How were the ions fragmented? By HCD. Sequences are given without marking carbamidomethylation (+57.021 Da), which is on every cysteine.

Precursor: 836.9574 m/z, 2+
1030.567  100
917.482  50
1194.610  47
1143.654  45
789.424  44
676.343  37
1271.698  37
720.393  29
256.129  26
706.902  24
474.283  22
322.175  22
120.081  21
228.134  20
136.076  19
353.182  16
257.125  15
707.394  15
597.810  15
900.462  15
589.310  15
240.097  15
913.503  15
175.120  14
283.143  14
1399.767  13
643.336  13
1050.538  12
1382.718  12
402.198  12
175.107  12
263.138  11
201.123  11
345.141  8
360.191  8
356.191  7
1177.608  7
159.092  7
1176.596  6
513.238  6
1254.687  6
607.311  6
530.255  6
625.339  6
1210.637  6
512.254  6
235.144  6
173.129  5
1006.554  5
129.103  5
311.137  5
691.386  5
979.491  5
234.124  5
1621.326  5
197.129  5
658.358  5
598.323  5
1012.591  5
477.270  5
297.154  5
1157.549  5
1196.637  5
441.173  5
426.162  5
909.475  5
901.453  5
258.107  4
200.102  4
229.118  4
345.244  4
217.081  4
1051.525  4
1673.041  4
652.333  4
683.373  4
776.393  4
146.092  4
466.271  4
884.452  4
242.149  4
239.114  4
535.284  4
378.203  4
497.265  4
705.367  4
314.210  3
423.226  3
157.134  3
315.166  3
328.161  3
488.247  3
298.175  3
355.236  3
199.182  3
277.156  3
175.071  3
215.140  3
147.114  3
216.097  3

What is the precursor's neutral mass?
Applying (m/z − 1.00728) × 2 yields 1671.900 Da.

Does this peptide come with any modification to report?
Nope.

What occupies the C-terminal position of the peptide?
R, that is, arginine.

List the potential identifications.
SSVQQILQLSDLWR [secure, 99%]

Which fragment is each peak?
159.092: immonium W
173.129: LS-28 internal
175.071: b2
175.120: y1
201.123: LS internal
228.134: VQ internal
229.118: DL internal
242.149: QI internal
256.129: b3-18
257.125: QQ internal
297.154: SVQ-18 internal
315.166: SVQ internal
355.236: QIL internal
356.191: VQQ internal
402.198: b4
474.283: y3
530.255: b5
589.310: y4
643.336: b6
676.343: y5
691.386: y11-18^2
789.424: y6
900.462: y7-17
917.482: y7
1030.567: y8
1143.654: y9
1254.687: y10-17
1271.698: y10
1399.767: y11

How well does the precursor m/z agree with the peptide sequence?
m/z (calc) = 836.9545; error = +3.5 ppm.

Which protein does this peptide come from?
Uncharacterized protein KIAA2013 (KIAA2013, Q8IYS2), residues 418 to 431.

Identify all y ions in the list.
y1, y3, y4, y5, y6, y7, y8, y9, y10 and y11.